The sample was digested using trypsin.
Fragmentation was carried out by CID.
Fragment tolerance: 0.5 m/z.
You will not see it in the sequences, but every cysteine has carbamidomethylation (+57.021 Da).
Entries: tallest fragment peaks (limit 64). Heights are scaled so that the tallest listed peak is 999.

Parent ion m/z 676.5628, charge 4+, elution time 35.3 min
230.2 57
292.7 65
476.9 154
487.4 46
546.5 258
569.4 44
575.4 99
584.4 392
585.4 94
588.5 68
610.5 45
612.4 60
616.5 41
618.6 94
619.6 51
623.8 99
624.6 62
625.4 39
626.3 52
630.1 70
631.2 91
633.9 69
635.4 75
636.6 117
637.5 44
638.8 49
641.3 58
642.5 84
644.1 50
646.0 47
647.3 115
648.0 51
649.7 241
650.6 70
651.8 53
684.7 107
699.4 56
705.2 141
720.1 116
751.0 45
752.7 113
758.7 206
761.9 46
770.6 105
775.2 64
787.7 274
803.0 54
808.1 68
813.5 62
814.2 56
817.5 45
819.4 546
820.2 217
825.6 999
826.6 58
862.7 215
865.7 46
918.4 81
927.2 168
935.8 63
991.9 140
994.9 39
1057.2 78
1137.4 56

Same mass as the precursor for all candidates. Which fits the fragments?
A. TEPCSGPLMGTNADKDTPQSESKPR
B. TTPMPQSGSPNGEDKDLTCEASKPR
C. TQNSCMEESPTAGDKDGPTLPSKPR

Option C. In terms of matched b and y ions, the counts are 5 for A, 8 for B and 21 for C.

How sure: very strong, 99%
Identified fragments:
b2 230.2
y5^2 292.7
y9^2 476.9
y4 487.4
y16^3 546.5
y17^3 575.4
y5 584.4
y5 isotope 585.4
y18^3 618.6
y13^2 684.7
b6-NH3 or y20^3 705.2
y14^2 720.1
y21^3 758.7
y15^2 770.6
y22^3 787.7
y23^3 825.6
y17^2 862.7
y18^2 927.2
y19^2 991.9
y20^2 1057.2